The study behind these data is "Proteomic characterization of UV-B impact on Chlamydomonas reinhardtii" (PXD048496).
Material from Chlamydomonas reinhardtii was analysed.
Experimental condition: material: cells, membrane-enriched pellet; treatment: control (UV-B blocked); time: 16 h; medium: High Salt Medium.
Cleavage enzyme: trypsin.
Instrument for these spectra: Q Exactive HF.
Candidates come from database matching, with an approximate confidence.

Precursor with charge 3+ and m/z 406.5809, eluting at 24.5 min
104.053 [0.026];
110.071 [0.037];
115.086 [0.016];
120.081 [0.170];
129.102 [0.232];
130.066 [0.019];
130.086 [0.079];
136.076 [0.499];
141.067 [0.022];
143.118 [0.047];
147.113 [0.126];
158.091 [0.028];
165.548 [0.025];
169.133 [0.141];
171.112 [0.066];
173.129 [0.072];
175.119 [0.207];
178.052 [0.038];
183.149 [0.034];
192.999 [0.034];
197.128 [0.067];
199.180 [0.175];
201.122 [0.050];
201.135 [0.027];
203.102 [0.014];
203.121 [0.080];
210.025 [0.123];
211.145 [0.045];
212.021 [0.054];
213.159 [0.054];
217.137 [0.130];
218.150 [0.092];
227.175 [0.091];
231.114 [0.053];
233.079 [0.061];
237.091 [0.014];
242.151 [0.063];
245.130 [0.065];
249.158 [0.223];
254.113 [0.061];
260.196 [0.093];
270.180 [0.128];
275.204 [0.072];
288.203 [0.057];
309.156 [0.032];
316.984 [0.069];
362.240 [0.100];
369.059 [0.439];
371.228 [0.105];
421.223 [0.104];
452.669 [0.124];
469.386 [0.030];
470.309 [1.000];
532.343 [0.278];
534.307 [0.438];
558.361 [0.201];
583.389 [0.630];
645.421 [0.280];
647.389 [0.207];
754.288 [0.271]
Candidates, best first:
  LMVTQLGLSKK - 0.90
Modifications: none; Molecular formula: C54H100N14O15S; Mass error: -0.4 ppm; Share of listed intensity explained: 17%; Protein match: AAA+ ATPase domain-containing protein (CHLRE_12g485800v5, A8IL08); Neutral mass: 1216.721 Da; Order not shown by the fragments: L1-M2, V3-Q5, G7-L8
Fragment assignments: immonium M 104.05; y1-H2O 129.10; y1-NH3 130.09; y1 147.11; a2 217.14; b2 245.13; y2 275.20; y3 362.24; y5 532.34; y6 645.42